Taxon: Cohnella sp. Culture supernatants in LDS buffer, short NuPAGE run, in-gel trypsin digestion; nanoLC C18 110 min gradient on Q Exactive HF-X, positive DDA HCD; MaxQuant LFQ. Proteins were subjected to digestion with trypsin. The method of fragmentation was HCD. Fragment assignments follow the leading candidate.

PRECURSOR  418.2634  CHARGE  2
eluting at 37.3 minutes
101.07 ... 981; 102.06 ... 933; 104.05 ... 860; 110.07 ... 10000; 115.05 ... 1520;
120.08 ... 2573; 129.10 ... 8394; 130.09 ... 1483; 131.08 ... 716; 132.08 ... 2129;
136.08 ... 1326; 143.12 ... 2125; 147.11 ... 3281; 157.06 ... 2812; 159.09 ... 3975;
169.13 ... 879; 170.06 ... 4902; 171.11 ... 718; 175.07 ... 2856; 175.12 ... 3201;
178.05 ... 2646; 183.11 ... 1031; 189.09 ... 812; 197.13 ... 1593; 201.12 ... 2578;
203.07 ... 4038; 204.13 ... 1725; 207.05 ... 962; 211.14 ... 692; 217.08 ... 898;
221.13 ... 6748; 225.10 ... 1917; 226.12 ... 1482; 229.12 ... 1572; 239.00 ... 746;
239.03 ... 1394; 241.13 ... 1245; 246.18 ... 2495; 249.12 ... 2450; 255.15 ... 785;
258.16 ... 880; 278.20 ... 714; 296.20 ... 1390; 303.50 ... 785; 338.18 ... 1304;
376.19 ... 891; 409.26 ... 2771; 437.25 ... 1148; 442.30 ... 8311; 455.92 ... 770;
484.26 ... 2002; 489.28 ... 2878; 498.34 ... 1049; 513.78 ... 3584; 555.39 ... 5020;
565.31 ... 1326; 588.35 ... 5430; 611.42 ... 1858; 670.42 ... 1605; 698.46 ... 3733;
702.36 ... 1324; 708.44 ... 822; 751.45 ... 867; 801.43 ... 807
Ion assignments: [(110.07, "immonium H"), (175.12, "y1"), (225.10, "b2"), (255.15, "y2-NH3"), (338.18, "b3"), (409.26, "precursor-H2O++"), (498.34, "y4"), (611.42, "y5"), (698.46, "y6")]
Possible peptides: {"HSILLPR": "95%"}
Elemental formula: C38H66N12O9
Calculated mass: 834.5076 Da
Precursor mass error: +5.6 ppm
Share of listed intensity explained: 18%
Backbone bonds with an ion: 4 of 6
Precursor neutral mass: 834.512 Da
Residues the ladder does not order: L4-P6